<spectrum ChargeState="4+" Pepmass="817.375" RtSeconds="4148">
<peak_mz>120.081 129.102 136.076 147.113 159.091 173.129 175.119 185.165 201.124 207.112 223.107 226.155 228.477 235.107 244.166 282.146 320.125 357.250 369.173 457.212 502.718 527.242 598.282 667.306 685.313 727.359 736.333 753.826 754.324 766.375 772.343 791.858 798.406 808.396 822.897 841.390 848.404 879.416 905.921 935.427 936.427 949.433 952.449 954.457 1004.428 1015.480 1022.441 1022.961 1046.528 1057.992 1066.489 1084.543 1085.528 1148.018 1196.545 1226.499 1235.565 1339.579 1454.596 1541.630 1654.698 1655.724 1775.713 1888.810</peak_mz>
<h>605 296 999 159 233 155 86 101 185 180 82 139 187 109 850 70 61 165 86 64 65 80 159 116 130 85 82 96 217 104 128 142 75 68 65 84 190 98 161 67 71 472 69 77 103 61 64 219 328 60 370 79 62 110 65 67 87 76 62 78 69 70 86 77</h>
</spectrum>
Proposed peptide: LSPPSSSAASSYSFSDLNSTRGDADMYDLPK, probability 99%
Modified residues: none | Molecular formula: C139H212N36O53S | Intensity explained: 63% | Backbone bonds with an ion: 15 of 30 | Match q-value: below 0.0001 | Observed mass: 3265.471 Da | Order not shown by the fragments: L1-S2, P3-A8, N18-D23, A24-D25, M26-D28
Ions assigned: 120.08 [immonium F], 129.10 [y1-H2O], 136.08 [immonium Y], 147.11 [y1], 173.13 [a2], 201.12 [b2], 207.11 [internal SF-CO], 226.16 [y2-H2O], 235.11 [internal SF], 244.17 [y2], 282.15 [internal SPP], 357.25 [y3], 527.24 [internal PPSSSA], 727.36 [b8], 766.38 [y6], 791.86 [y14++], 798.41 [b9], 848.40 [y15++], 905.92 [y16++], 935.43 [y8-NH3], 936.43 [y8-NH3 M+1], 949.43 [y17++], 952.45 [y8], 954.46 [b11-H2O], 1022.96 [y18++], 1066.49 [y19++], 1148.02 [y20++]

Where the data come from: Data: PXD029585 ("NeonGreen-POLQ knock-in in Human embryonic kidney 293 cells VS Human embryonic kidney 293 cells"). Taxon: Homo sapiens. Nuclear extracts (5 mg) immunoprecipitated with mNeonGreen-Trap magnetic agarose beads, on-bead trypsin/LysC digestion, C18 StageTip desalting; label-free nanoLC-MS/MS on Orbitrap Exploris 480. The protein sample was treated with trypsin for digestion. Fragmentation: HCD; instrument: Orbitrap Exploris 480.